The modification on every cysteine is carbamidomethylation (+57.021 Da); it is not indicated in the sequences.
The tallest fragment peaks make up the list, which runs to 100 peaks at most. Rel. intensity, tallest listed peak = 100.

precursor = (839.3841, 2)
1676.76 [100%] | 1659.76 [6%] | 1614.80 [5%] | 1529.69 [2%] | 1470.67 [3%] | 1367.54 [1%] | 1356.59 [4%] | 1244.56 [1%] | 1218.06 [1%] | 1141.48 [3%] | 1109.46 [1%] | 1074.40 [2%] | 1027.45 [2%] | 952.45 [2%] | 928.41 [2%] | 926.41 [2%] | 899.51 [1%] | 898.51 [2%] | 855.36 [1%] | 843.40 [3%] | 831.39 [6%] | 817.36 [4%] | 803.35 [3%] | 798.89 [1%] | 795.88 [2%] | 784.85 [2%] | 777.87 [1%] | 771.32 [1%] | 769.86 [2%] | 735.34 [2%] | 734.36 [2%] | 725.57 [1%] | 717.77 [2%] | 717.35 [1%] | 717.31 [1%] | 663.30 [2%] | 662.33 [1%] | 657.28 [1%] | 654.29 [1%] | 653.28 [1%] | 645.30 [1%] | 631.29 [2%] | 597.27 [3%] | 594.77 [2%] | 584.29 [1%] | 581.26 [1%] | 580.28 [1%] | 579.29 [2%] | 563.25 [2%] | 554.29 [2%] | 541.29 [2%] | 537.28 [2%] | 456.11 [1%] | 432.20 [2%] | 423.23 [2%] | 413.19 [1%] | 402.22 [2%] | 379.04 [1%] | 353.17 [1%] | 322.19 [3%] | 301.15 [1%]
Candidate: AHITNNTAEEYVCR (fairly high, 90%)
Formula: C69H108N22O25S
Mass error: -2.4 ppm
Backbone bonds with an ion: 10 of 13
Source protein: Protein-glutamine gamma-glutamyltransferase 2 (TGM2, P21980)
Location: 493-506
Taxon: Homo sapiens
Order taken from the database: A1-H2, V12-R14
Explained peaks: 597.27 [y4+], 855.36 [y6+], 926.41 [y7+], 1027.45 [y8+], 1141.48 [y9+], 1356.59 [y11+], 735.34 [y12++], 322.19 [b3+], 423.23 [b4+], 537.28 [b5+], 952.45 [b9+], 1244.56 [b11+], 734.36 [b7-H2O+], 663.30 [b12-H2O++]

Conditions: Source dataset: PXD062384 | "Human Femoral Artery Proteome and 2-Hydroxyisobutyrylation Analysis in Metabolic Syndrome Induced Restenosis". The sample comes from Homo sapiens. The study examines how metabolic syndrome relates to restenosis after stenting in peripheral arterial disease, profiling the proteome and lysine 2-hydroxyisobutyrylation (Khib) in human femoral artery tissue. Whole-proteome and Khib-modified peptide analyses were performed on restenotic vessels from patients with and without metabolic syndrome. The digest was prepared with trypsin. For these measurements the instrument was timsTOF Pro. Where isotope peaks gave a fragment's charge, it was converted to its singly charged m/z.